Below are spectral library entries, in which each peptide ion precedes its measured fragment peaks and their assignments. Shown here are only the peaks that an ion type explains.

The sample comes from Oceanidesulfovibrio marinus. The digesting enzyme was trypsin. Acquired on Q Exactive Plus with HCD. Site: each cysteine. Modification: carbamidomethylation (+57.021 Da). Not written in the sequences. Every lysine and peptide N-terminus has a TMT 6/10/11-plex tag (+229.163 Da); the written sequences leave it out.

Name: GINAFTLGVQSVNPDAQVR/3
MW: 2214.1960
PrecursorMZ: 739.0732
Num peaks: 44
101.071 15 Q immonium
120.081 35 F immonium
157.097 13 int(GV)
159.113 7 int(SV-CO)
175.119 29 y1
187.108 5 int(SV)
187.144 6 int(TL-CO)
198.087 23 int(QS-H2O)
214.118 5 int(VN)
215.139 8 int(TL)
216.098 17 int(QS)
228.134 11 int(IN)
272.160 16 int(TLG)
274.187 10 y2
285.156 8 int(GVQ)
343.184 15 y6++
400.275 7 b2
402.245 8 y3
412.182 9 int(PDAQ)
473.282 70 y4
514.318 14 b3
548.279 9 y10-H2O++
585.355 48 b4
588.309 9 y5
668.338 6 y6-NH3
685.362 100 y6
704.429 6 a5
732.424 52 b5
782.377 11 y7-NH3
799.405 90 y7
805.475 5 a6
815.461 41 b6-H2O
833.471 73 b6
898.474 38 y8
928.548 8 b7-H2O
946.555 29 b7
985.504 59 y9
1003.577 85 b8
1095.554 7 y10-H2O
1096.541 17 y10-NH3
1102.646 31 b9
1113.565 41 y10
1212.630 6 y11
1269.653 13 y12
Confidence: near certain, 99%

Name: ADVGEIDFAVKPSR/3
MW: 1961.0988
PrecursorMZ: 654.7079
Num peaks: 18
102.055 8 E immonium
120.081 36 F immonium
175.119 19 y1
230.170 45 intact tag
301.208 7 b1
342.177 8 y3-NH3
359.203 15 y3
416.233 20 b2
515.301 7 b3
517.321 100 y7++
572.330 5 b4
631.379 10 y9++
648.704 8 p-H2O+++
701.365 18 b5
724.408 5 y11++
802.460 14 b11++
831.456 5 y13++
929.477 39 b7
Confidence: near certain, 99%

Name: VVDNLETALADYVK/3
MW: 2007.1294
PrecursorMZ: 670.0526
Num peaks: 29
102.055 14 E immonium
136.075 25 Y immonium
145.097 3 int(TA-CO)
157.133 6 int(AL-CO)
173.092 5 int(TA)
185.128 10 int(AL)
230.170 18 intact tag
243.133 3 int(LE)
286.175 3 int(TAL)
300.155 11 int(LAD)
329.238 4 b1
371.192 3 int(ALAD)
376.275 100 y1
428.305 9 b2
475.343 68 y2
543.333 10 b3
638.408 39 y3
657.376 42 b4
753.433 53 y4
770.460 40 b5
824.471 42 y5
899.503 24 b6
937.556 11 y6
982.541 12 b7-H2O
1000.548 7 b7
1053.575 7 b8-H2O
1071.589 19 b8
1109.635 4 y8
1370.735 4 b11
Confidence: near certain, 99%